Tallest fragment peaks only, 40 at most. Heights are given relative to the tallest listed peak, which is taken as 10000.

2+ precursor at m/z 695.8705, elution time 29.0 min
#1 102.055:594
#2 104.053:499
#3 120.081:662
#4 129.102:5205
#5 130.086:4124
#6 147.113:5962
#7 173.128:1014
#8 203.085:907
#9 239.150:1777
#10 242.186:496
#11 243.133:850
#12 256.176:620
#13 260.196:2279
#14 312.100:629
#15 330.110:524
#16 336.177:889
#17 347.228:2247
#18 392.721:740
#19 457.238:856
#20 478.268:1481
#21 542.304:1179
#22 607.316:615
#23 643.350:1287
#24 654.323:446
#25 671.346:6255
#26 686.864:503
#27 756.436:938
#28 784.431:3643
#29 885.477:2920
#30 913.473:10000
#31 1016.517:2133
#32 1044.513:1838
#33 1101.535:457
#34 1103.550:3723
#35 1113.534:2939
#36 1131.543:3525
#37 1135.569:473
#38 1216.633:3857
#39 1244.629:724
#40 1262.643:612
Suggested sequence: VRASQELEMSLK
Assignment confidence: very high
Mods: none | Chemical formula: C58H103N17O20S | Mass error: -1.5 ppm | Cleavages seen: 8 of 11 | Measured neutral mass: 1389.726 Da
Fragment matches: 102.055 is imm E, 104.053 is imm M, 129.102 is y1-H2O, 130.086 is y1-NH3, 147.113 is y1, 239.150 is b2-NH3, 242.186 is y2-H2O, 243.133 is int(EL), 256.176 is b2, 260.196 is y2, 336.177 is b6^2, 347.228 is y3, 392.721 is b7^2, 457.238 is b8^2, 478.268 is y4, 542.304 is b5, 607.316 is y5, 643.350 is a6, 654.323 is b6-NH3, 671.346 is b6, 686.864 is precursor-H2O^2, 756.436 is a7, 784.431 is b7, 885.477 is a8, 913.473 is b8, 1016.517 is a9, 1044.513 is b9, 1103.550 is a10, 1113.534 is b10-H2O, 1131.543 is b10, 1135.569 is y10, 1216.633 is a11, 1244.629 is b11

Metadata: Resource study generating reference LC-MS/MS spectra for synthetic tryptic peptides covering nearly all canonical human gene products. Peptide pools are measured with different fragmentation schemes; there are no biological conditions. Experimental condition: run type: standard. Dissociation method: HCD. Origin: chemical peptide synthesis.